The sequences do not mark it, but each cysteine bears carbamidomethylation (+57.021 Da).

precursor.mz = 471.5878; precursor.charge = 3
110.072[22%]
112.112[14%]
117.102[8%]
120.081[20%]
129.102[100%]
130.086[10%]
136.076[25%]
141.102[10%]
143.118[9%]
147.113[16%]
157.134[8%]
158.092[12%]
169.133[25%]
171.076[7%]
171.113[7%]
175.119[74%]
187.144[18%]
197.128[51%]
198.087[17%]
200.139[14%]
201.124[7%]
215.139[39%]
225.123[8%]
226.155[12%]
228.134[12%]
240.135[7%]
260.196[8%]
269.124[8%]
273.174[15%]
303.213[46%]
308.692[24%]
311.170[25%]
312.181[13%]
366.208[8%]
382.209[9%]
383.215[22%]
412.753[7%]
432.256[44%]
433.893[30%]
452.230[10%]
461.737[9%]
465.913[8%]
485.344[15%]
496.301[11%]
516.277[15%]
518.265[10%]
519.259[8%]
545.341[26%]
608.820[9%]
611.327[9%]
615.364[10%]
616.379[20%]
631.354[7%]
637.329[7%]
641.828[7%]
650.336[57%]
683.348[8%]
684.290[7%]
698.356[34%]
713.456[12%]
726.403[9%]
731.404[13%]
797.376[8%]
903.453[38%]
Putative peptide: (+26.02)-IGNAKGDDALEKR
Estimated confidence: 0.85
Competing matches: something unlisted [0.15]
Modifications: an acetaldehyde adduct on the N-terminus; Theoretical neutral mass: 1411.7419 Da; Precursor error: -0.3 ppm; Intensity explained: 43%; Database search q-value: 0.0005; Protein match: Phosphoserine aminotransferase (PSAT1, Q9Y617); Location: 307-319; Protein's organism: Homo sapiens; Neutral mass: 1411.742 Da; Residues the ladder does not order: G6-D7
Ion assignments: 175.119: y1, 303.213: y2, 432.256: y3, 545.341: y4, 273.174: y4 2+, 616.379: y5, 308.692: y5 2+, 731.404: y6, 366.208: y6 2+, 903.453: y8, 452.230: y8 2+, 516.277: y9 2+, 608.820: y11 2+, 637.329: y12 2+, 197.128: b2, 311.170: b3, 382.209: b4, 797.376: b8, 158.092: y1-NH3, 112.112: a1, 169.133: a2, 465.913: prec-NH3 3+, 200.139: internal AK

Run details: The sample originates from Homo sapiens. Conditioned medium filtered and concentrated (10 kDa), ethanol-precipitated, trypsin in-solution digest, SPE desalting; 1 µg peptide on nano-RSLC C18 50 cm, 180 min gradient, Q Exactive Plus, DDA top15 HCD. Conditions of this sample: strain: LN308 glioblastoma cell line; material: conditioned medium (secretome); medium: serum-free DMEM; extract: ethanol-precipitated proteins, tryptic digest. Digestion: trypsin. How were the ions fragmented? By HCD.